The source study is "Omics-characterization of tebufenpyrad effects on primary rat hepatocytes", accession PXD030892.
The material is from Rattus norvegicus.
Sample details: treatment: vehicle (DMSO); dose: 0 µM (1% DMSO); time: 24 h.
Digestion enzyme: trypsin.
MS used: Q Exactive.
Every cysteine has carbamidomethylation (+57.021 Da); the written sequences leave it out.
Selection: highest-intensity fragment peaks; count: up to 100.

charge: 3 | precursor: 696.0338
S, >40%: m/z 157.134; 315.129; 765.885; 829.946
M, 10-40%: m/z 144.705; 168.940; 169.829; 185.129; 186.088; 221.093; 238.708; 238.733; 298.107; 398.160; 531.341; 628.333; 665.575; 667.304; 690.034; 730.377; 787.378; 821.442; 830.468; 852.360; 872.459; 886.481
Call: ANELKATIDQNLEDLRSR
Confidence: high, 90%
Close rivals: n/a
Chemical formula: C86H148N28O32
Precursor error: -0.9 ppm
Share of listed intensity explained: 52%
Backbone bonds with an ion: 6 of 17
Protein's organism: Rattus norvegicus
Measured neutral mass: 2085.080 Da
Stretches of unproven order: A1-N2, T7-D14, L15-R18
Fragment ions: 186.088 = b2; 298.107 = b3-NH3; 315.129 = b3; 531.341 = y4; 690.034 = parent-H2O^3; 730.377 = y12^2; 765.885 = y13^2; 821.442 = y14-NH3^2; 829.946 = y14^2; 886.481 = y15^2